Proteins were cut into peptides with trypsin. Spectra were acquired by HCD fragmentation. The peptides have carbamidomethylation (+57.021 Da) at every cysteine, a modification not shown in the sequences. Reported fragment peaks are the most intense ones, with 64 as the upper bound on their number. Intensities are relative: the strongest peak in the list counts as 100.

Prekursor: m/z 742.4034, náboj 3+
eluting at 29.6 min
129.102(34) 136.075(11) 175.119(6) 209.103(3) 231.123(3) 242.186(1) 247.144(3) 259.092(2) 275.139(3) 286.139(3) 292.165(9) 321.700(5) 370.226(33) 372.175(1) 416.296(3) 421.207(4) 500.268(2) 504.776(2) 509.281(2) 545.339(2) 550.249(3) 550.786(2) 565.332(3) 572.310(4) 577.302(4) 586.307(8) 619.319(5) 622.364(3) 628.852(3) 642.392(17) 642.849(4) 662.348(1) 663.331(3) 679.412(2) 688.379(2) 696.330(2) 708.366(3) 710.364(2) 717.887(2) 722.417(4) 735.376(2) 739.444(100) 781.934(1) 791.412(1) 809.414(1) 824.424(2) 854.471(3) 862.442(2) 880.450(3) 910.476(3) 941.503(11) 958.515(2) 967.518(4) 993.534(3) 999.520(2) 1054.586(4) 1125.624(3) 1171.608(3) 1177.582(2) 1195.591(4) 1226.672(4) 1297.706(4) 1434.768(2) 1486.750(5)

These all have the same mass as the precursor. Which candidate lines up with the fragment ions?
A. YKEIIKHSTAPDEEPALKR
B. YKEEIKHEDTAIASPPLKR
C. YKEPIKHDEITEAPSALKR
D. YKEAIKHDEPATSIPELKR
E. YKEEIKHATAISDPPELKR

E, peptide YKEEIKHATAISDPPELKR. Matched fragment ions of the b and y series: 5 for A, 11 for B, 6 for C, 8 for D and 28 for E.

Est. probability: 99%
Interpreted peaks:
m/z 175.119: y(1)
m/z 416.296: y(3)
m/z 545.339: y(4)
m/z 642.392: y(5)
m/z 321.700: y(5)++
m/z 739.444: y(6)
m/z 370.226: y(6)++
m/z 854.471: y(7)
m/z 941.503: y(8)
m/z 1054.586: y(9)
m/z 1125.624: y(10)
m/z 1226.672: y(11)
m/z 1297.706: y(12)
m/z 1434.768: y(13)
m/z 717.887: y(13)++
m/z 781.934: y(14)++
m/z 967.518: y(17)++
m/z 292.165: b(2)
m/z 421.207: b(3)
m/z 550.249: b(4)
m/z 663.331: b(5)
m/z 999.520: b(8)
m/z 500.268: b(8)++
m/z 550.786: b(9)++
m/z 1171.608: b(10)
m/z 586.307: b(10)++
m/z 642.849: b(11)++
m/z 1486.750: b(13)
m/z 722.417: y(6)-NH3
m/z 958.515: y(17)-H2O++
m/z 275.139: b(2)-NH3
m/z 910.476: b(7)-H2O
m/z 577.302: b(10)-H2O++
m/z 209.103: int(HA)
m/z 242.186: int(IK)
m/z 259.092: int(EE)
m/z 372.175: int(EEI)
m/z 565.332: int(PPELK)
m/z 136.075: imm. Y